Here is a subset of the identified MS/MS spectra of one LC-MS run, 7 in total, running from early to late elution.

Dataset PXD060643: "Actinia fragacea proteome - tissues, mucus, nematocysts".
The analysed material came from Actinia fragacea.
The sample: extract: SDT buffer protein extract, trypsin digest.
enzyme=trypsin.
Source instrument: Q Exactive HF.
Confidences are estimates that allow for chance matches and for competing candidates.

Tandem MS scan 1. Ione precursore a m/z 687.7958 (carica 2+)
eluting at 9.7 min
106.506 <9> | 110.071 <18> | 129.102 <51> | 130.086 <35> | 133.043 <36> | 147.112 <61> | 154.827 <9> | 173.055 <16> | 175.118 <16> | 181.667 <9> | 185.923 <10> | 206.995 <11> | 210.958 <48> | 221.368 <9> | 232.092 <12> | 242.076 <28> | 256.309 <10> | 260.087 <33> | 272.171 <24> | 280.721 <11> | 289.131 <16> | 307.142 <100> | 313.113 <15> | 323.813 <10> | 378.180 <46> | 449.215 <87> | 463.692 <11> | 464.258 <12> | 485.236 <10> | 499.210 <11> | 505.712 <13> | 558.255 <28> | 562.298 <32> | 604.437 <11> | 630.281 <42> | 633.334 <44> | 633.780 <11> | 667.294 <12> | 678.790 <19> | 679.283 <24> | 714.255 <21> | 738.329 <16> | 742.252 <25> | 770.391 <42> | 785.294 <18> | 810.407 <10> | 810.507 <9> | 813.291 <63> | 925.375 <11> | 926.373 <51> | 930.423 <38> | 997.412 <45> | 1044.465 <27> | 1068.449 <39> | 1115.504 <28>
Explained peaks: 110.071 [immonium H] | 129.102 [y1-H2O] | 130.086 [y1-NH3] | 133.043 [immonium C(cam)] | 147.112 [y1] | 173.055 [b2] | 232.092 [a3] | 242.076 [b3-H2O] | 260.087 [b3] | 289.131 [y2-H2O] | 307.142 [y2] | 313.113 [b4-H2O] | 378.180 [y3] | 449.215 [y4] | 463.692 [b9 2+] | 499.210 [b10 2+] | 558.255 [y10 2+] | 562.298 [y5] | 630.281 [y12 2+] | 633.334 [y6] | 678.790 [precursor-H2O 2+] | 679.283 [precursor-NH3 2+] | 714.255 [a7] | 742.252 [b7] | 770.391 [y7] | 785.294 [a8] | 813.291 [b8] | 926.373 [b9] | 930.423 [y8] | 997.412 [b10] | 1044.465 [y9] | 1068.449 [b11] | 1115.504 [y10]
Peptide: DGSANC[+57.0215]HAIAAC[+57.0215]K
Match confidence: high, 99%
Could also be: none
Modifications: carbamidomethylation on C6 and carbamidomethylation on C12; Theoretical neutral mass: 1373.5816 Da; Precursor error: -3.3 ppm; Bond coverage: 12 of 12; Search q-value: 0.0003; Protein match: Latent-transforming growth factor beta-binding protein 3-like (LOC116295760, A0A6P8HT18); Location: 97-109

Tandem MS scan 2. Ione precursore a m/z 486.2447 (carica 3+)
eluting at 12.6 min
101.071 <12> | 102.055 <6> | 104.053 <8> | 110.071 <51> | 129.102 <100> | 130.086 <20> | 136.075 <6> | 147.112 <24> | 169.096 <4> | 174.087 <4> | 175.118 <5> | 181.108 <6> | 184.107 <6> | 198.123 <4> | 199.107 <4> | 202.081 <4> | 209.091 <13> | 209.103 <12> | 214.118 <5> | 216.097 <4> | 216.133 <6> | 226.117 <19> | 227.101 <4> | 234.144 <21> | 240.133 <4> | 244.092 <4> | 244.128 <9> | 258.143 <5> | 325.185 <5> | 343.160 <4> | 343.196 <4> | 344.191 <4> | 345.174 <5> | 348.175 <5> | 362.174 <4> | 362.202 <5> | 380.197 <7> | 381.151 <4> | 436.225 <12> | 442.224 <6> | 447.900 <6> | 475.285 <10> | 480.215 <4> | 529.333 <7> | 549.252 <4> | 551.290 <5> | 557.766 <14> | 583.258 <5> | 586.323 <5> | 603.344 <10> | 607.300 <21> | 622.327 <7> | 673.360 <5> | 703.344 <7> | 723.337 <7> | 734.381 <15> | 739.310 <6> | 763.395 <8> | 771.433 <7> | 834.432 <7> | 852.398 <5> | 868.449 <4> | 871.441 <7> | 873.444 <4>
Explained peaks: 101.071 [immonium Q] | 102.055 [immonium E] | 104.053 [immonium M] | 110.071 [immonium H] | 129.102 [y1-H2O] | 130.086 [y1-NH3] | 147.112 [y1] | 214.118 [int VN] | 216.097 [int QS] | 216.133 [a2] | 226.117 [b2-H2O] | 227.101 [b2-NH3] | 234.144 [y2] | 244.092 [int NE] | 244.128 [b2] | 325.185 [b3-H2O] | 343.160 [int VNE] | 343.196 [b3] | 344.191 [y3-H2O] | 345.174 [y3-NH3] | 362.174 [b6 2+] | 362.202 [y3] | 381.151 [int NEH] | 436.225 [y7 2+] | 447.900 [y11 3+] | 475.285 [y4] | 480.215 [int VNEH] | 549.252 [y9-NH3 2+] | 557.766 [y9 2+] | 586.323 [y5-NH3] | 603.344 [y5] | 607.300 [y10 2+] | 723.337 [b6] | 734.381 [y6] | 871.441 [y7]
Peptide: DKVNEHMQLQSK
Match confidence: high, 99%
Could also be: none
Modifications: none; Theoretical neutral mass: 1455.7140 Da; Precursor error: -1.2 ppm; Bond coverage: 10 of 11; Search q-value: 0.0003; Protein match: Rootletin-like isoform X1 (LOC116290534, A0A6P8HCS5); Location: 410-421

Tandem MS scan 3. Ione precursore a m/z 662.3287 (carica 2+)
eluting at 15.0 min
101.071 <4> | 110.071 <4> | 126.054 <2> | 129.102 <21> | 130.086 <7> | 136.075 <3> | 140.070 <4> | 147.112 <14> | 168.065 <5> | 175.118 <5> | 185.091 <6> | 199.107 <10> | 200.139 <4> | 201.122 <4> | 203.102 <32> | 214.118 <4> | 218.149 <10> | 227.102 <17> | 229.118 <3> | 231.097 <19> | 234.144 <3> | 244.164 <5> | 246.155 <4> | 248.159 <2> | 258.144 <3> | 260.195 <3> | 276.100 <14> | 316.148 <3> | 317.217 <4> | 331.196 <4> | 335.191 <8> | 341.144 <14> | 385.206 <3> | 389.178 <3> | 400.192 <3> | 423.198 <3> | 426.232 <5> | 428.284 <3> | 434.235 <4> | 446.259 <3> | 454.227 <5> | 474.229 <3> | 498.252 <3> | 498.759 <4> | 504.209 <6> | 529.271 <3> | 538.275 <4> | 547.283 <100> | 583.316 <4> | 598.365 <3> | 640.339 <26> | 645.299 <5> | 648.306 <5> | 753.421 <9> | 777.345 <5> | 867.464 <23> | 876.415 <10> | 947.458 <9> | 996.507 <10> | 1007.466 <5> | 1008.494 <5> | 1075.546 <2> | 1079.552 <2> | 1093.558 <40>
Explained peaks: 110.071 [immonium H] | 129.102 [y1-H2O] | 130.086 [y1-NH3] | 147.112 [y1] | 199.107 [int EP-CO] | 200.139 [y2-H2O] | 201.122 [y2-NH3] | 203.102 [a2] | 218.149 [y2] | 227.102 [int EP] | 229.118 [int EV] | 231.097 [b2] | 317.217 [y3] | 341.144 [int PEN] | 423.198 [int GHEV] | 434.235 [y8 2+] | 446.259 [y4] | 454.227 [int PENI] | 498.759 [y9 2+] | 538.275 [y10-H2O 2+] | 547.283 [y10 2+] | 583.316 [y5] | 640.339 [y6] | 648.306 [int PENIGH] | 753.421 [y7] | 867.464 [y8] | 996.507 [y9] | 1075.546 [y10-H2O] | 1093.558 [y10]
Peptide: TEPENIGHEVAK
Match confidence: high, 99%
Could also be: none
Modifications: none; Theoretical neutral mass: 1322.6466 Da; Precursor error: -2.9 ppm; Bond coverage: 10 of 11; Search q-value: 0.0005; Protein match: Talin-2-like (LOC116304195, A0A6P8IU60); Location: 1743-1754

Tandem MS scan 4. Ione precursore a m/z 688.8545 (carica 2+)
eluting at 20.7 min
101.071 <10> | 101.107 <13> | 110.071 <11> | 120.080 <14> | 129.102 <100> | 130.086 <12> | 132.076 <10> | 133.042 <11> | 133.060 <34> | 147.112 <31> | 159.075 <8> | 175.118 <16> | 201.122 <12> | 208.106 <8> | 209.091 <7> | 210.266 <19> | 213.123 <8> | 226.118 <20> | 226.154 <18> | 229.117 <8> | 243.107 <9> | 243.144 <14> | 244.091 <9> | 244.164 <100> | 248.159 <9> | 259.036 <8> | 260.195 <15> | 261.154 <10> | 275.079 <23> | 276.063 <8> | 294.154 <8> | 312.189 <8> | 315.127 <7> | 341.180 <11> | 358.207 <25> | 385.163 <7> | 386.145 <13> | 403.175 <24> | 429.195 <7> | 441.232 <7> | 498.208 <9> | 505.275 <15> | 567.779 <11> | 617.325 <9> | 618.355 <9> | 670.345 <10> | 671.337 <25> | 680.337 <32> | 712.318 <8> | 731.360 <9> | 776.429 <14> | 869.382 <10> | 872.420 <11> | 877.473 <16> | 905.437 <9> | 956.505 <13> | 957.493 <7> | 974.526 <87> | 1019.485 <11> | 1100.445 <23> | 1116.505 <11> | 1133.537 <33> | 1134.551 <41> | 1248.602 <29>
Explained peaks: 101.107 [a1] | 120.080 [immonium F] | 129.102 [y1-H2O] | 130.086 [y1-NH3] | 133.042 [immonium C(cam)] | 147.112 [y1] | 159.075 [int TG] | 226.118 [b2-NH3] | 226.154 [y2-H2O] | 243.144 [b2] | 244.164 [y2] | 275.079 [int NC[+57.0215]] | 341.180 [y3-NH3] | 358.207 [y3] | 385.163 [b3-H2O] | 386.145 [b3-NH3] | 403.175 [b3] | 505.275 [y4] | 567.779 [y10 2+] | 617.325 [int PTGTLF] | 618.355 [y5] | 680.337 [precursor-NH3 2+] | 776.429 [y7] | 872.420 [b8] | 877.473 [y8] | 956.505 [y9-H2O] | 957.493 [y9-NH3] | 974.526 [y9] | 1019.485 [b9] | 1116.505 [b10-NH3] | 1133.537 [b10] | 1134.551 [y10] | 1248.602 [y11]
Peptide: KNC[+57.0215]PTGTLFNPK
Match confidence: high, 99%
Could also be: none
Modifications: carbamidomethylation on C3; Theoretical neutral mass: 1375.6918 Da; Precursor error: +1.9 ppm; Bond coverage: 10 of 11; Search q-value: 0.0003; Protein match: Chitin-binding domain protein cbd-1-like (LOC116308686, A0A6P8J5N5); Location: 126-137

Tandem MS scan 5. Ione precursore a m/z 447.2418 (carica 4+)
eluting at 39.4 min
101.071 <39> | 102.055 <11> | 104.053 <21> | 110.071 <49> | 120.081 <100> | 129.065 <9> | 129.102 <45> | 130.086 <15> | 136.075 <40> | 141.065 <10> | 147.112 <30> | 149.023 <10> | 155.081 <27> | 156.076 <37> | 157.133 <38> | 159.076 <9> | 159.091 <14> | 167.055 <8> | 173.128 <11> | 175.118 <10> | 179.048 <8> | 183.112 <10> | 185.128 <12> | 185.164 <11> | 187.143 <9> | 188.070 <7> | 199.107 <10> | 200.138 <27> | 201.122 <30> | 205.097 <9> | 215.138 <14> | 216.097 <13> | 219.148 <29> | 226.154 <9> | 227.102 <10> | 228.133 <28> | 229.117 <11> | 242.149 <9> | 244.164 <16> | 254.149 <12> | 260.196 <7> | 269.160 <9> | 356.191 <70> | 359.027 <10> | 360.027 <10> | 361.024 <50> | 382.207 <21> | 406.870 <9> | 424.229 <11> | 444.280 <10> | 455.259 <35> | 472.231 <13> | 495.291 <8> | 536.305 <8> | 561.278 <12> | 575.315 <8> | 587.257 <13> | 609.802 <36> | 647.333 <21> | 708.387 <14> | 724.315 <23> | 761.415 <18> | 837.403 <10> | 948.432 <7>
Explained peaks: 101.071 [immonium Q] | 104.053 [immonium M] | 110.071 [immonium H] | 129.102 [y1-H2O] | 130.086 [y1-NH3] | 147.112 [y1] | 200.138 [a2] | 228.133 [b2] | 254.149 [int PGV] | 356.191 [b3] | 382.207 [int PGVQ] | 406.870 [y11 3+] | 455.259 [b4] | 472.231 [y4] | 495.291 [int PGVQI] | 561.278 [y10 2+] | 587.257 [y5] | 609.802 [y11 2+] | 724.315 [y6] | 837.403 [y7] | 948.432 [y8-NH3]
Peptide: NLQVIPGVQIHDMGHK
Match confidence: high, 99%
Could also be: none
Modifications: none; Theoretical neutral mass: 1784.9356 Da; Precursor error: +1.4 ppm; Bond coverage: 10 of 15; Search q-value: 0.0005; Protein match: Acyl-coenzyme A oxidase (LOC116288718, A0A6P8HFP9); Location: 275-290

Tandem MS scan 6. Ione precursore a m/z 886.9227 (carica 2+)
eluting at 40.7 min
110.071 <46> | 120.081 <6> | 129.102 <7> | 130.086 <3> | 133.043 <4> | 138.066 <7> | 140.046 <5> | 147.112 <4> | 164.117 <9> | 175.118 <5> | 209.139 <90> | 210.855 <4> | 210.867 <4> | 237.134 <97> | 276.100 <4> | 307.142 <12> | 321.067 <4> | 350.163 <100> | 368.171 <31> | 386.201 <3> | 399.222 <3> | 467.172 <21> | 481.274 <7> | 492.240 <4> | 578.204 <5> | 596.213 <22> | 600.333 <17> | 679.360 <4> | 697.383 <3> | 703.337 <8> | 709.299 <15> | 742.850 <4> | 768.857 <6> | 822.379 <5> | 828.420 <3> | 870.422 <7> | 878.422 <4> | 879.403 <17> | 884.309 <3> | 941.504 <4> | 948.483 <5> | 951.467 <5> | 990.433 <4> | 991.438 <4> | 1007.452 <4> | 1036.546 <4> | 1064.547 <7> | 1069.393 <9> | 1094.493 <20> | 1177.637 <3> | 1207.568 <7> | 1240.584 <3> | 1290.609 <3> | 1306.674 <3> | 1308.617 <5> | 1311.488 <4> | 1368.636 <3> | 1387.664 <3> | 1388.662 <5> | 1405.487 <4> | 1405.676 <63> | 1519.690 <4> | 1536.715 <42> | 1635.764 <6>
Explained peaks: 110.071 [immonium H] | 129.102 [y1-H2O] | 130.086 [y1-NH3] | 133.043 [immonium C(cam)] | 147.112 [y1] | 209.139 [a2] | 237.134 [b2] | 307.142 [y2] | 321.067 [int C[+57.0215]C[+57.0215]] | 350.163 [b3-H2O] | 368.171 [b3] | 386.201 [int LSQG] | 399.222 [int PTLS] | 467.172 [y3] | 578.204 [y4-H2O] | 596.213 [y4] | 679.360 [b6] | 703.337 [y12 2+] | 709.299 [y5] | 768.857 [y13 2+] | 822.379 [y6] | 878.422 [precursor-NH3 2+] | 879.403 [y7] | 951.467 [b9] | 990.433 [y8-NH3] | 991.438 [y8-NH3 isotope] | 1007.452 [y8] | 1064.547 [b10] | 1094.493 [y9] | 1177.637 [b11] | 1207.568 [y10] | 1290.609 [y11-H2O] | 1306.674 [b12] | 1308.617 [y11] | 1387.664 [y12-H2O] | 1388.662 [y12-NH3] | 1405.676 [y12] | 1519.690 [y13-NH3] | 1536.715 [y13] | 1635.764 [y14]
Peptide: HVMPTLSQGLIEC[+57.0215]C[+57.0215]K
Match confidence: fairly high, 90%
Could also be: none
Modifications: carbamidomethylation on C13 and carbamidomethylation on C14; Theoretical neutral mass: 1771.8419 Da; Precursor error: -6.2 ppm; Bond coverage: 14 of 14; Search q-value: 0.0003; Protein match: Adenylate kinase 7-like (LOC116302742, A0A6P8IMA0); Location: 670-684

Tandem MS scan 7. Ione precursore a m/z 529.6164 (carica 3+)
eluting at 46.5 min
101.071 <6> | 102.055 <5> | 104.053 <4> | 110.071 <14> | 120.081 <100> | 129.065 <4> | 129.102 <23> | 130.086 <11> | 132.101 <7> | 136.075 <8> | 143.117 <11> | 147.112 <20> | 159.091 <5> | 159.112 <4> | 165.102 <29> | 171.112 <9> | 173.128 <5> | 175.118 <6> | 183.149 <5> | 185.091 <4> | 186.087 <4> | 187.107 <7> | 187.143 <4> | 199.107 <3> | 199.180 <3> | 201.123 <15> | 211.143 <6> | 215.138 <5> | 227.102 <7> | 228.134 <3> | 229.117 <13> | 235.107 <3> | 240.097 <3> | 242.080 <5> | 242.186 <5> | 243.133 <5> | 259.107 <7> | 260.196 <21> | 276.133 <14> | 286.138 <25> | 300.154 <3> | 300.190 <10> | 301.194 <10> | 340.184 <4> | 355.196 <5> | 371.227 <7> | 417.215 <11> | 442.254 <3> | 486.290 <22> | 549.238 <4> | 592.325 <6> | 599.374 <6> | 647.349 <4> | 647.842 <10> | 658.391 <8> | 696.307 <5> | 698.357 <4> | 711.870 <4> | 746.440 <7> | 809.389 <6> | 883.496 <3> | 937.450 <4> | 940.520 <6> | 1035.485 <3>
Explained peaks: 101.071 [immonium Q] | 102.055 [immonium E] | 110.071 [immonium H] | 120.081 [immonium F] | 129.102 [y1-H2O] | 130.086 [y1-NH3] | 147.112 [y1] | 159.112 [int SV-CO] | 183.149 [int LP-CO] | 186.087 [int QG] | 187.107 [int SV] | 199.107 [int PE-CO] | 211.143 [int LP] | 215.138 [int EL-CO] | 227.102 [int PE] | 242.186 [y2-H2O] | 243.133 [int EL] | 259.107 [b2-NH3] | 260.196 [y2] | 276.133 [b2] | 300.190 [y5 2+] | 340.184 [int LPE] | 371.227 [y3-H2O] | 442.254 [y7 2+] | 486.290 [y4] | 592.325 [y11 2+] | 599.374 [y5] | 647.349 [y12-H2O 2+] | 647.842 [y12-NH3 2+] | 746.440 [y6] | 883.496 [y7] | 940.520 [y8]
Peptide: FQQGSVGHFLPELK
Match confidence: high, 99%
Could also be: none
Modifications: none; Theoretical neutral mass: 1585.8253 Da; Precursor error: +1.3 ppm; Bond coverage: 9 of 13; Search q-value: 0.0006; Protein match: FAD-linked oxidoreductase DDB_G0289697-like (LOC116302398, A0A6P8IKQ8); Location: 307-320